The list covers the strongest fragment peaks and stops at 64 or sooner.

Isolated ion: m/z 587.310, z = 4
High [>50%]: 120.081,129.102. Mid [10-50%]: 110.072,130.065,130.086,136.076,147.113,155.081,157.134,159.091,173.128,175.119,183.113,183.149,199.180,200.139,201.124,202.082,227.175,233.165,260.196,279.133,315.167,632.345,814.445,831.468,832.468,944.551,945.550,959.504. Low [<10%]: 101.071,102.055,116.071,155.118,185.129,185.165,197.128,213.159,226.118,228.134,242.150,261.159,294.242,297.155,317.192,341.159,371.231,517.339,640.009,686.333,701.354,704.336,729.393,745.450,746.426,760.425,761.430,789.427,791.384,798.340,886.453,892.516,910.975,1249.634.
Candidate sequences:
- LSNLPGWSLKDGNAFLDKELK picked at isotope +1 (85%)
- LSN(deam)LPGWSLKDGNAFLDKELK (5%)
Backbone bonds with an ion: 11 of 20; Protein's organism: Homo sapiens; Order not shown by the fragments: L1-S2, G6-W7, S8-K10, D11-A14, L16-D17, K18-E19
Peak identities, assuming the first:
147.113	y1
260.196	y2
517.339	y4
745.450	y6
892.516	y7
1249.634	y11
789.427	y14++
910.975	y16++
959.504	y17++
640.009	y17+++
201.124	b2
315.167	b3
129.102	y1-H2O
130.086	y1-NH3
371.231	y3-H2O
945.550	y8-H2O
183.113	b2-H2O
297.155	b3-H2O
173.128	a2
341.159	PGW internal
102.055	E immonium
120.081	F immonium
159.091	W immonium

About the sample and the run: Sample organism: Homo sapiens. The study maps proteome changes in primary human peripheral blood mononuclear cells upon inflammatory stimulation and subsequent dexamethasone treatment. This dataset holds the nuclear protein fraction of untreated control cells from three donors, each split into four fractions and measured twice. The sample: material: peripheral blood mononuclear cells; treatment: untreated control; extract: nuclear proteins; method: Q Exactive LC-MS/MS. Proteolytic enzyme: trypsin. Spectra were acquired by HCD fragmentation.